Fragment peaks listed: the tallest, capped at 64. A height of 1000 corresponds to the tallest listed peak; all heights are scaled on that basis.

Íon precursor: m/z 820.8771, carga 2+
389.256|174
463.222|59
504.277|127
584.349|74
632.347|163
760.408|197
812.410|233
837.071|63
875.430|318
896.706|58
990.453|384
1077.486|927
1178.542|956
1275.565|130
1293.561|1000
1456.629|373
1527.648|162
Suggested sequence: LAYDTSDDQQDITR, probability 99%
Mods: none | Elemental formula: C67H105N19O29 | Intensity explained: 92% | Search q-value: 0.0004 | Order not fixed by the main ion series: I12-R14
Annotated peaks: 389.256 y3, 504.277 y4, 632.347 y5, 760.408 y6, 875.430 y7, 990.453 y8, 1077.486 y9, 1178.542 y10, 1293.561 y11, 1456.629 y12, 1527.648 y13, 463.222 b4, 1275.565 y11-H2O

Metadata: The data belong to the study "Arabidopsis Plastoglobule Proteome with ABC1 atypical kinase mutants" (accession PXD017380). Sample species: Arabidopsis thaliana. Experimental condition: strain: Col-0; time: 2.5 weeks growth; medium: soil, 16 hour photoperiod. Enzyme used for proteolysis: trypsin. Data acquired on Q Exactive.